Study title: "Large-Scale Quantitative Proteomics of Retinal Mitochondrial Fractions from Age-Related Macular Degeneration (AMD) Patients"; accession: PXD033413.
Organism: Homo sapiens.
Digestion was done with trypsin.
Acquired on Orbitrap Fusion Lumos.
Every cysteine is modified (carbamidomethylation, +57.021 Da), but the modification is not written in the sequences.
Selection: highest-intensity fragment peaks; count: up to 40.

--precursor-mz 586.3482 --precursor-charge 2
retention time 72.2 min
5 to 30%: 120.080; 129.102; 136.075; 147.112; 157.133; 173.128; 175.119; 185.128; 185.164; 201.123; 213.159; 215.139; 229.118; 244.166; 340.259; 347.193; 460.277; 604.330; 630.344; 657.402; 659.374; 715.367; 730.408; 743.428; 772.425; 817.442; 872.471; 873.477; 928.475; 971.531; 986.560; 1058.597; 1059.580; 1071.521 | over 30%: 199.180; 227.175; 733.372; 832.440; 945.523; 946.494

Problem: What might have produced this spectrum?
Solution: LLLVEGSIAEK
Reliability: 0.99
Competing matches: none close

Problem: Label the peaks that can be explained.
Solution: y1-H2O (129.102), y1 (147.112), int IA-CO (157.133), int SI-CO (173.128), int IA (185.128), int LV-CO (185.164), a2 (199.180), int SI (201.123), int LV (213.159), b2 (227.175), int VE (229.118), b3 (340.259), y3 (347.193), y4 (460.277), y6 (604.330), y7-H2O (715.367), y7 (733.372), y8 (832.440), y9 (945.523)

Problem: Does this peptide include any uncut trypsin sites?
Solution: No missed sites.

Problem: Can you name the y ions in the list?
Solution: y1, y3, y4, y6, y7, y8 and y9.